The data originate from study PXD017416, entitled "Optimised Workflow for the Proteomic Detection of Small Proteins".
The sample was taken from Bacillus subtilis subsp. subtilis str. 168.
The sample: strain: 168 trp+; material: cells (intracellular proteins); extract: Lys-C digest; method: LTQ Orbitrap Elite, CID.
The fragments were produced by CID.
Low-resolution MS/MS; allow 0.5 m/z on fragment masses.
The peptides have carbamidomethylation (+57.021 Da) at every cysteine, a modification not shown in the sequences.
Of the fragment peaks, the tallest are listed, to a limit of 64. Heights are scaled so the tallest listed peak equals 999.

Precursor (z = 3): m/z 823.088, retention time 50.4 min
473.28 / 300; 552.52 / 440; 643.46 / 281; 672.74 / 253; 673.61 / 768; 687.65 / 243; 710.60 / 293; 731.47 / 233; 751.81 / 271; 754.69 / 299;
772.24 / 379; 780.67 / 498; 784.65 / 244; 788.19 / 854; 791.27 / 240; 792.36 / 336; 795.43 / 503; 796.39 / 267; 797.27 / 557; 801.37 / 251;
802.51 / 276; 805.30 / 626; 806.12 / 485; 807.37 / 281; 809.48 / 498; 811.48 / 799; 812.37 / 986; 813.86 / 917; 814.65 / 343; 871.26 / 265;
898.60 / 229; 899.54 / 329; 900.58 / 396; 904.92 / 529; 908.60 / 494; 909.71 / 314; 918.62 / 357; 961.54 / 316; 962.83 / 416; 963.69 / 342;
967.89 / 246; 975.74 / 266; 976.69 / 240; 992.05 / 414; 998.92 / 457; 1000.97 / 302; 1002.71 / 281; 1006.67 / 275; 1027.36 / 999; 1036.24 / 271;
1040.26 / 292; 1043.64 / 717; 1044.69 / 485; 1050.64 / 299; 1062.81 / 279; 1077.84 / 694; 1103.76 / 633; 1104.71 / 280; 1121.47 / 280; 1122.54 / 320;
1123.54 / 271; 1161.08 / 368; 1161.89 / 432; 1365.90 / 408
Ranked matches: {"NHQDVTVIVDPADYSPVLN[+0.9840]QIK with an M+1 precursor": 0.25, "N[+0.9840]HQDVTVIVDPADYSPVLN[+0.9840]QIK": 0.15, "NHQ[+0.9840]DVTVIVDPADYSPVLN[+0.9840]QIK": 0.10, "N[+0.9840]HQDVTVIVDPADYSPVLNQ[+0.9840]IK": 0.10}
Neutral mass: 2466.242 Da (M+1 peak)
What each peak is, taking the likeliest candidate: 812.37 (y7); 899.54 (y8); 1062.81 (y9); 673.61 (y12++); 780.67 (y14++); 1006.67 (b9); 1121.47 (b10); 784.65 (b14++); 1040.26 (b19++)